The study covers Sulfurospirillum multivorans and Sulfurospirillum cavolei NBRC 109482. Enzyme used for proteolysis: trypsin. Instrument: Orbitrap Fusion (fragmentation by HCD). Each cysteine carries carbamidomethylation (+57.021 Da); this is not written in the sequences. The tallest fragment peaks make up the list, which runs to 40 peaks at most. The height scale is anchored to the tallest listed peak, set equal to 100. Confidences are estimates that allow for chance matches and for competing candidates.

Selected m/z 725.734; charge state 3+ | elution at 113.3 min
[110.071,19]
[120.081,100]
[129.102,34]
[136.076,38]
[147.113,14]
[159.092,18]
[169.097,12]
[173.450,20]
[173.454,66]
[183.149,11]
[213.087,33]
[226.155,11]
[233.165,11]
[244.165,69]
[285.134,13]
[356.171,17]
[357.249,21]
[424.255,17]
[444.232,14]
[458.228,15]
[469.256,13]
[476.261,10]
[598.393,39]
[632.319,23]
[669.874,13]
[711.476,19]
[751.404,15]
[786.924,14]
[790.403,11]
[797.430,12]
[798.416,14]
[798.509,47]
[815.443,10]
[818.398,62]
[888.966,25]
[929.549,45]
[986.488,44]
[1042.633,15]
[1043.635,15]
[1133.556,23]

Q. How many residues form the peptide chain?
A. It contains 19 residues.

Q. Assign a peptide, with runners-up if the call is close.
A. FHAIYWPAFLMSLGLALPK
Conf.: almost certain

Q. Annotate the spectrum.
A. 120.081 -> F immonium | 244.165 -> y2 | 818.398 -> b6 | 798.509 -> y8 | 929.549 -> y9 | 986.488 -> b8 | 598.393 -> y6 | 136.076 -> Y immonium | 129.102 -> y1-H2O | 1133.556 -> b9 | 632.319 -> b5 | 357.249 -> y3 | 110.071 -> H immonium | 711.476 -> y7 | 159.092 -> W immonium | 356.171 -> b3 | 458.228 -> b7^2 | 1043.635 -> y10+i | 1042.633 -> y10 | 147.113 -> y1 | 469.256 -> b4 | 285.134 -> b2 | 169.097 -> internal PA | 226.155 -> y2-H2O | 790.403 -> a6

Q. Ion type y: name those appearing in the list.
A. y1, y2, y3, y6, y7, y8, y9 and y10.

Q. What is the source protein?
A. Methionine--tRNA ligase (metG, A0A2D3W2V2, Sulfurospirillum cavolei), residues 266 to 284; it is shared, with other genes numbering 1.

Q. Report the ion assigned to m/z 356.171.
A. m/z 356.171 represents b3, namely the first 3 residues (FHA), charge 1+.